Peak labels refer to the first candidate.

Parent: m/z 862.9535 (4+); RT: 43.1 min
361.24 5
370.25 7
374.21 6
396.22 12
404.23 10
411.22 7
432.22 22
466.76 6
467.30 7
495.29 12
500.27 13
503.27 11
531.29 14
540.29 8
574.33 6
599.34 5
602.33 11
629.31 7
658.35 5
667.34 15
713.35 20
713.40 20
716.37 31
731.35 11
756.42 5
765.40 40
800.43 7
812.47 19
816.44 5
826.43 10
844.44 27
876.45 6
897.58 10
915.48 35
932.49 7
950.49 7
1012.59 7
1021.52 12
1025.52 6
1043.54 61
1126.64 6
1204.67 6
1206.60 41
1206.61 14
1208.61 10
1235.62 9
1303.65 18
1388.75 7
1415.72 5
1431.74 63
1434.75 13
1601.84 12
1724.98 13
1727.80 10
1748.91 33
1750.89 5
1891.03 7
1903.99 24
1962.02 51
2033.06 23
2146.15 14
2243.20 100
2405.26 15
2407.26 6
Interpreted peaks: 540.29: y4+; 765.40: y6+ +PQ; 950.49: y8+ +GQ; 1021.52: y9+ +A; 1235.62: y11+ +DV; 1431.74: y13+ +PV; 716.37: y13++; 1748.91: y16+ +FAV; 1962.02: y19+ +GGV; 2033.06: y20+ +A; 2146.15: y21+ +L; 2243.20: y22+ +P; 731.35: b7+; 844.44: b8+ +L; 915.48: b9+ +A; 1043.54: b10+ +Q; 1206.60: b11+ +Y; 1303.65: b12+ +P; 713.35: b7-H2O+; 826.43: b8-H2O+; 1025.52: b10-H2O+; 374.21: YPL internal; 396.22: PLAGG internal; 411.22: VPVD internal; 495.29: PLAGGV internal
Ranking:
1) KGLSDETLAQYPLAGGVFAVPVDVAGQPQHEVR, secure
Theoretical neutral mass: 3447.7787 Da
Error: +1.8 ppm
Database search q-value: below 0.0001
Protein: D-xylonolactone lactonase (xylC, Q9A9Z1)
Residues whose order the peaks leave open: K1-T7, G15-V17, F18-V20, P21-V22, D23-V24, G26-Q27, P28-Q29, H30-R33

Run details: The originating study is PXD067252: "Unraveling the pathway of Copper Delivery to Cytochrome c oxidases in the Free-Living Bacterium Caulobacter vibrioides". Derived from Caulobacter vibrioides NA1000. Sample details: strain: NA1000; material: whole cells. Enzyme used for proteolysis: trypsin. Instrument: timsTOF Pro.